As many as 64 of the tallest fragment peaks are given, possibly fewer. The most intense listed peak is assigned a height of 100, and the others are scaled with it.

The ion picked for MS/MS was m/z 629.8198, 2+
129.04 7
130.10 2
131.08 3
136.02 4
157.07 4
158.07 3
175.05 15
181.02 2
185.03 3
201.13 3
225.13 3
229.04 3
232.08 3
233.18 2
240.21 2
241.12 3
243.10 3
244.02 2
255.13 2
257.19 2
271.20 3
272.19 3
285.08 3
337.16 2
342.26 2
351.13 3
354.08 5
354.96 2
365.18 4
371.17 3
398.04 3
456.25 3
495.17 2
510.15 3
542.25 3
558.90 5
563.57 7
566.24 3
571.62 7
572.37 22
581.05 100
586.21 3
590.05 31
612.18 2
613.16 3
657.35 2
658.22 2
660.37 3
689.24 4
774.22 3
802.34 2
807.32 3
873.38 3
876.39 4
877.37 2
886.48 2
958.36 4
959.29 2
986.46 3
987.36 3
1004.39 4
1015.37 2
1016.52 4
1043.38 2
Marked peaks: 129.04 (a1), 157.07 (y1-H2O), 175.05 (y1), 257.19 (a2), 285.08 (b2), 354.08 (b3-H3PO4), 581.05 (prec-H3PO4^2+), 660.37 (y6), 689.24 (b6-H3PO4), 802.34 (b7-H3PO4), 873.38 (b8-H3PO4), 876.39 (y8-H3PO4), 877.37 (y8-H3PO4 isotope), 986.46 (b9-H3PO4)
Putative IDs: {"RQS(ph)FTSLALR": 0.95}
Mods: phosphorylation on S3
Chemical formula: C51H88N17O18P
Monoisotopic mass: 1257.6231 Da
Bonds covered: 3 of 9
Protein: Ankyrin-3 (Ank3, O70511)
Stretches of unproven order: R1-Q2, S3-F4, T5-L9

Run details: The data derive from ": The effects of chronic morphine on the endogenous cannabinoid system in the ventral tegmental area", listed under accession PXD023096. Biological source: Rattus norvegicus. Experimental condition: strain: Sprague Dawley; material: ventral tegmental area tissue; extract: RIPA lysate, SDS-PAGE in-gel trypsin digest. MS used: Orbitrap Fusion Lumos. Fragment m/z values are accurate only to about 0.5.